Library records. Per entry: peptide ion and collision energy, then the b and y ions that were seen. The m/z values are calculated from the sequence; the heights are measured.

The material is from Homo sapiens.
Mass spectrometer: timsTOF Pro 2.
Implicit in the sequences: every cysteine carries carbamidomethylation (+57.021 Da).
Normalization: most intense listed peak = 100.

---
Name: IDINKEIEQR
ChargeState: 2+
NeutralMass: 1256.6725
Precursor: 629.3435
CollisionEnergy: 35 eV
masses: [303.178, 342.202, 545.304, 584.340, 674.347, 713.383, 802.442, 826.467, 916.485, 955.509, 1029.569, 1083.568, 1144.596]
heights: [66, 51, 57, 22, 32, 59, 73, 20, 100, 46, 37, 20, 54]
assignment: ["y2", "b3", "y4", "b5", "y5", "b6", "y6", "b7", "y7", "b8", "y8", "b9", "y9"]

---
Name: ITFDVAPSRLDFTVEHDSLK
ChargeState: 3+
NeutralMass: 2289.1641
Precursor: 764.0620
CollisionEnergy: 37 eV
masses: [347.229, 464.740, 477.234, 576.303, 599.315, 608.322, 647.340, 728.357, 744.393, 773.897, 822.423, 827.426, 857.942, 907.476, 928.473, 964.989, 1015.995, 1038.523, 1075.542, 1089.047, 1190.569, 1215.637]
heights: [20, 32, 35, 47, 50, 29, 29, 27, 14, 41, 100, 49, 19, 36, 19, 75, 29, 41, 16, 51, 22, 27]
assignment: ["y3", "y8²⁺", "b4", "b5", "y5", "b11²⁺", "b6", "y6", "b7", "y13²⁺", "y14²⁺", "y7", "y15²⁺", "y16²⁺", "y8", "y17²⁺", "b18²⁺", "y18²⁺", "y9", "y19²⁺", "y10", "b11"]

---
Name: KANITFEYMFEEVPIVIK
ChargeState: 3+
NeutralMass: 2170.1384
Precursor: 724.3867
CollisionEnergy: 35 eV
masses: [569.402, 668.471, 675.382, 752.345, 797.513, 804.425, 926.556, 967.488, 1073.624, 1098.529, 1204.665]
heights: [89, 49, 45, 59, 73, 64, 58, 55, 43, 100, 67]
assignment: ["y5", "y6", "b6", "b12²⁺", "y7", "b7", "y8", "b8", "y9", "b9", "y10"]

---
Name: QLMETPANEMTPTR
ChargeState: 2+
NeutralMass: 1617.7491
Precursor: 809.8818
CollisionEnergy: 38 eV
masses: [242.150, 373.190, 373.219, 474.267, 502.233, 603.281, 605.308, 734.350, 771.371, 848.393, 885.413, 919.430, 1014.456, 1016.483, 1117.531, 1246.544, 1246.573, 1377.614]
heights: [62, 66, 44, 29, 48, 100, 36, 79, 25, 63, 33, 31, 39, 94, 40, 52, 25, 32]
assignment: ["b2", "b3", "y3", "y4", "b4", "b5", "y5", "y6", "b7", "y7", "b8", "y8", "b9", "y9", "y10", "b11", "y11", "y12"]

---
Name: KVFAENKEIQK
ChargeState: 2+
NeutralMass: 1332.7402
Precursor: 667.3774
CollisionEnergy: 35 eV
masses: [388.255, 575.319, 689.362, 759.436, 817.457, 888.479, 946.499, 959.516, 1059.583, 1106.584, 1187.642, 1205.652]
heights: [79, 43, 46, 68, 44, 37, 100, 30, 33, 65, 54, 97]
assignment: ["y3", "b5", "b6", "y6", "b7", "y7", "b8", "y8", "b9", "y9", "b10", "y10"]

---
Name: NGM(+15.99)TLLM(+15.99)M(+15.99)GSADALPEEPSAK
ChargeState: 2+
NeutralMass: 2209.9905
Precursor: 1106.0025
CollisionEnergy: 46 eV
masses: [402.235, 533.239, 757.373, 941.494, 1454.632]
heights: [76, 76, 34, 100, 55]
assignment: ["y4", "b5", "y7", "y9", "b14"]

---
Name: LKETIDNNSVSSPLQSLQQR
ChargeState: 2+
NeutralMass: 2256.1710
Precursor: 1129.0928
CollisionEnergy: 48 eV
masses: [585.361, 631.352, 700.388, 759.411, 814.430, 969.548, 1056.580, 1114.574, 1329.712]
heights: [47, 99, 100, 83, 39, 41, 28, 71, 32]
assignment: ["b5", "y5", "b6", "y6", "b7", "y8", "y9", "b10", "y12"]

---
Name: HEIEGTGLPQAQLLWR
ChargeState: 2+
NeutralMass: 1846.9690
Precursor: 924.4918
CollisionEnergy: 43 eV
masses: [267.109, 361.198, 380.193, 474.282, 509.235, 566.257, 587.366, 667.305, 724.326, 786.462, 837.410, 914.521, 1011.573, 1062.521, 1124.657, 1181.679, 1282.727, 1339.748, 1468.791, 1487.785, 1581.875]
heights: [83, 72, 43, 38, 46, 48, 61, 80, 32, 77, 85, 100, 44, 66, 79, 32, 55, 49, 28, 27, 33]
assignment: ["b2", "y2", "b3", "y3", "b4", "b5", "y4", "b6", "b7", "y6", "b8", "y7", "y8", "b10", "y9", "y10", "y11", "y12", "y13", "b14", "y14"]